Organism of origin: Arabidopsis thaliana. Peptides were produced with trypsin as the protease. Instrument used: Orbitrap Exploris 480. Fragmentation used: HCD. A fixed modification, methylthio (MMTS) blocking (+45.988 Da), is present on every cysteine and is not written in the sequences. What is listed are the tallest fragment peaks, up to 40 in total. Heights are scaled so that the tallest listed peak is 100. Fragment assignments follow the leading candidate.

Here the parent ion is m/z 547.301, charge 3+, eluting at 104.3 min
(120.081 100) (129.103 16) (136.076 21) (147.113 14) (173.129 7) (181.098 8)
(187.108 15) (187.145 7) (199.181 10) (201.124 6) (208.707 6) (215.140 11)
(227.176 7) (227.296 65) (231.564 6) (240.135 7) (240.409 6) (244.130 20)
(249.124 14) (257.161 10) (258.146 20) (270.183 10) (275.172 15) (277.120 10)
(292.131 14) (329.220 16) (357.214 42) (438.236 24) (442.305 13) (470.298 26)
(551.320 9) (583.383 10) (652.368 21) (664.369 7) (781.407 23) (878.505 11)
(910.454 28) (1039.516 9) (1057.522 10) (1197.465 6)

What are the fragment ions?
| m/z | ion |
|---|---|
| 120.081 | imm. F |
| 129.103 | y_1-H2O |
| 136.076 | imm. Y |
| 147.113 | y_1 |
| 173.129 | a_2 |
| 187.145 | TL-CO internal |
| 199.181 | IL-CO internal |
| 201.124 | b_2 |
| 215.140 | TL internal |
| 227.176 | IL internal |
| 240.135 | b_3-H2O |
| 244.130 | SGV internal |
| 249.124 | FE-CO internal |
| 257.161 | y_2-H2O |
| 258.146 | b_3 |
| 270.183 | GVI internal |
| 275.172 | y_2 |
| 277.120 | FE internal |
| 292.131 | YQ internal |
| 329.220 | a_4 |
| 357.214 | b_4 |
| 438.236 | y_3 |
| 442.305 | a_5 |
| 470.298 | b_5 |
| 551.320 | y_4 |
| 583.383 | b_6 |
| 652.368 | y_5 |
| 781.407 | y_6 |
| 910.454 | y_7 |
| 1039.516 | y_8-H2O |
| 1057.522 | y_8 |

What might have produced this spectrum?
  LSGVILFEETLYQK [0.99]

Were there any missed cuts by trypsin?
Missed sites: 0.

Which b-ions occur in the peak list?
b2, b3, b4, b5 and b6.

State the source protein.
Fructose-bisphosphate aldolase 5, cytosolic (FBA5, O65581), residues 69 to 82 (shared; other genes: 7).

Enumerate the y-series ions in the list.
y1, y2, y3, y4, y5, y6, y7 and y8.